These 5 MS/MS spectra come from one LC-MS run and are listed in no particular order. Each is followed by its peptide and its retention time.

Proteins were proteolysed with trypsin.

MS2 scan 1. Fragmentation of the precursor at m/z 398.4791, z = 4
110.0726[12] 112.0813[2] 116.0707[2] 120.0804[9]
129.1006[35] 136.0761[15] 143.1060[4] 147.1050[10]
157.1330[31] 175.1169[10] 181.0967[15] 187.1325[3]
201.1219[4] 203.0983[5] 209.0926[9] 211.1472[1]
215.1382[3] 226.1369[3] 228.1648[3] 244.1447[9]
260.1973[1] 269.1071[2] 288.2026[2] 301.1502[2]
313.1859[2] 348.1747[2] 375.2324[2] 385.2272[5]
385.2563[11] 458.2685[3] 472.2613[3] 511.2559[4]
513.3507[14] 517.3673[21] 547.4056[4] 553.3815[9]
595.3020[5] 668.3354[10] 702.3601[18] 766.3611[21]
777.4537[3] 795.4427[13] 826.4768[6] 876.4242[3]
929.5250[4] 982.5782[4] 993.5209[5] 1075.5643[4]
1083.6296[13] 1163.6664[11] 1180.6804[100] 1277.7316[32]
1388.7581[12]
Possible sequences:
- AIEPPTRPTDKPLR 0.99
Annotation: 157.13: a2; 175.12: y1; 288.20: y2; 385.26: y3; 513.35: y4; 668.34: internal-PTRPTD; 826.48: y7; 982.58: y8; 1083.63: y9; 1180.68: y10; 1277.73: y11; 1388.76: y12-H2O
Eluted at 6.9 min

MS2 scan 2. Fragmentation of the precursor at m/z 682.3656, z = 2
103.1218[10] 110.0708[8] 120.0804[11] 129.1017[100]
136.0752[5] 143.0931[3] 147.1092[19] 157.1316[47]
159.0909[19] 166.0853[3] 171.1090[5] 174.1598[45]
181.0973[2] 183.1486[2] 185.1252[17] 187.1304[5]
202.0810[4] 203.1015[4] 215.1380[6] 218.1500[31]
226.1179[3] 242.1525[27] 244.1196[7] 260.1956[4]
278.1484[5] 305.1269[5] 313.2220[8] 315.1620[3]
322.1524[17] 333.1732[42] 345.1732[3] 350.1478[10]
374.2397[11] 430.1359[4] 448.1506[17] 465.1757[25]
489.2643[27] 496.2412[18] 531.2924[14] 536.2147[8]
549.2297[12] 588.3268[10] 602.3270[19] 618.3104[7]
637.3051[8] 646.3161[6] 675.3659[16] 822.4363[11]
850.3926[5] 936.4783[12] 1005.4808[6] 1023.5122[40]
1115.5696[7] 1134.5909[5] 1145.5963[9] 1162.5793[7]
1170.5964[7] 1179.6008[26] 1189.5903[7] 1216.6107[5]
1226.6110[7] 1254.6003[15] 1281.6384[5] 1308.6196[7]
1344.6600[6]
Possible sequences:
- AIGVSNFSVN[+0.9840]NIK 0.95
Annotation: 120.08: imm(F); 129.10: y1-H2O; 157.13: a2; 185.13: b2; 242.15: b3; 260.20: y2; 374.24: y3; 489.26: y4; 675.37: y6; 822.44: y7; 936.48: y8; 1023.51: y9; 1162.58: y11-NH3; 1179.60: y11
Eluted at 36.8 min

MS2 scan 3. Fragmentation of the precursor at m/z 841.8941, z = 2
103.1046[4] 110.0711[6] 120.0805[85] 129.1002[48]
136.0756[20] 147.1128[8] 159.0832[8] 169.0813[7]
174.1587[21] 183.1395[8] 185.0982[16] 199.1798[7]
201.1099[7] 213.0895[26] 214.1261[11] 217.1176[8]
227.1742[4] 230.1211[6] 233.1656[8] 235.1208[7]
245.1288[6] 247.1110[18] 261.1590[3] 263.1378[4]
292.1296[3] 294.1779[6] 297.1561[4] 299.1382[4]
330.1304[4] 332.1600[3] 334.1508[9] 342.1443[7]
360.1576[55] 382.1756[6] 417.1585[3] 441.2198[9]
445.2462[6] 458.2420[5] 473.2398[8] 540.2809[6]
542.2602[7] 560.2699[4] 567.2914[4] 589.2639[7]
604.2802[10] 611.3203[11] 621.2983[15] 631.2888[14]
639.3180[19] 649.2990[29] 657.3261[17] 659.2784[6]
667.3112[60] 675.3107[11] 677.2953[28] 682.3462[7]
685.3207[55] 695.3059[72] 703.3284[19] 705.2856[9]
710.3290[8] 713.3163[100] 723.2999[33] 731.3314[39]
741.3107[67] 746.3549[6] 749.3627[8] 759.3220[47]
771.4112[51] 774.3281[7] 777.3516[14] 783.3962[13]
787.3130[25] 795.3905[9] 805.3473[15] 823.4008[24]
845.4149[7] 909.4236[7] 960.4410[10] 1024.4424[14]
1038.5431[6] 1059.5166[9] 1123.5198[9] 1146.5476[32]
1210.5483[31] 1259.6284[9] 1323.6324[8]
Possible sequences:
- DPFISVDYAAYM[+15.9949]FK 0.99
Annotation: 120.08: imm(F); 136.08: imm(Y); 147.11: y1; 213.09: b2; 294.18: y2; 332.16: a3; 342.14: b3-H2O; 360.16: b3; 441.22: y3; 445.25: a4; 473.24: b4; 540.28: y4-CH4SO; 542.26: b5-H2O; 560.27: b5; 604.28: y4; 611.32: y5-CH4SO; 675.31: y5; 746.35: y6; 845.41: y7-CH4SO; 909.42: y7; 960.44: y8-CH4SO; 1024.44: y8; 1059.52: y9-CH4SO; 1123.52: y9; 1146.55: y10-CH4SO; 1210.55: y10; 1259.63: y11-CH4SO; 1323.63: y11
Eluted at 57.8 min

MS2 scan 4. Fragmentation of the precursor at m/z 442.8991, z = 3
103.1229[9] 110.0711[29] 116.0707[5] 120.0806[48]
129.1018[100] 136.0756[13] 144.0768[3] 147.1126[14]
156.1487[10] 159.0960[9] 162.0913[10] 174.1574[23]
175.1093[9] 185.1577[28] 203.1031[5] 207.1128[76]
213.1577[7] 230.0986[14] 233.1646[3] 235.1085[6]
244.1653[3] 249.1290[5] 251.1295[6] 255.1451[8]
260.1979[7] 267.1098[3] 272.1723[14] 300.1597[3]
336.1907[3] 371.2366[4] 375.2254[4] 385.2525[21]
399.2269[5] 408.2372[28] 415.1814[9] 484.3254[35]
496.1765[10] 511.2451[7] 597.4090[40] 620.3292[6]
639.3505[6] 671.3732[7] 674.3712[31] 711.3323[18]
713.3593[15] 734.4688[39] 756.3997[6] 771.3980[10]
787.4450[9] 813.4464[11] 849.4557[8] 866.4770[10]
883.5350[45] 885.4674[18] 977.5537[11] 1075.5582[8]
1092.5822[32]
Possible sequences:
- SFDNEHLVLPR 0.99
Annotation: 110.07: imm(H); 120.08: imm(F); 207.11: a2; 235.11: b2; 255.15: y2-NH3; 267.11: internal-EH; 272.17: y2; 385.25: y3; 484.33: y4; 496.18: internal-DNEH; 597.41: y5; 620.33: y10²⁺; 734.47: y6; 977.55: y8; 1075.56: y9-NH3; 1092.58: y9
Eluted at 26.3 min

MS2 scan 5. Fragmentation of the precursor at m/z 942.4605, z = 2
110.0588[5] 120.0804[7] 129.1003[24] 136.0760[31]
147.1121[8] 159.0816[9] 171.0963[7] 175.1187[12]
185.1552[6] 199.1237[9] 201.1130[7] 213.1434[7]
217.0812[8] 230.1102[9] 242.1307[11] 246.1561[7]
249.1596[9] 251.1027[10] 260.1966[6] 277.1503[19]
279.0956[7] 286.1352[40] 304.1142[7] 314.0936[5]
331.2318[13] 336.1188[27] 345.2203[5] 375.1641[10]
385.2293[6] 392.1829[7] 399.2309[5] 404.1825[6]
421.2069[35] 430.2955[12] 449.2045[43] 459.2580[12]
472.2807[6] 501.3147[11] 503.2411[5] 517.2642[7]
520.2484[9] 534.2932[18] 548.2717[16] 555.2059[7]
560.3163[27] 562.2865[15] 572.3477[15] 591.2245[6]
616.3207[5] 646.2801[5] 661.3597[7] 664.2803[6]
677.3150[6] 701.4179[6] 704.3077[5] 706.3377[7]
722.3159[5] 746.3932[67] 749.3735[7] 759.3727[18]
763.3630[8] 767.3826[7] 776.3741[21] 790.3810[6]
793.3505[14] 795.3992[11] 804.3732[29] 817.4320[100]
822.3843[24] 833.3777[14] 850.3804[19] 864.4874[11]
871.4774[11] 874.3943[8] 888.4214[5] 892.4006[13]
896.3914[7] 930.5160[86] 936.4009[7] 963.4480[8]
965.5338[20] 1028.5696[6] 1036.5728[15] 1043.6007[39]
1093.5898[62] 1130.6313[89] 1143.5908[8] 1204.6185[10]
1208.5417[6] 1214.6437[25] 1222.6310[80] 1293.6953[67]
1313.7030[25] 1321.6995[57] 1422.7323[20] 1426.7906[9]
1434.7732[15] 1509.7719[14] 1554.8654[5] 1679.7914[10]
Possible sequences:
- ASTDSEYSLLAWTNVAR 0.99
Annotation: 136.08: imm(Y); 175.12: y1; 246.16: y2; 304.11: internal-STD; 345.22: y3; 560.32: y5; 591.22: b6; 746.39: y6; 817.43: y7; 930.52: y8; 936.40: b9-H2O; 1043.60: y9; 1130.63: y10; 1293.70: y11; 1422.73: y12; 1509.77: y13
Eluted at 59.1 min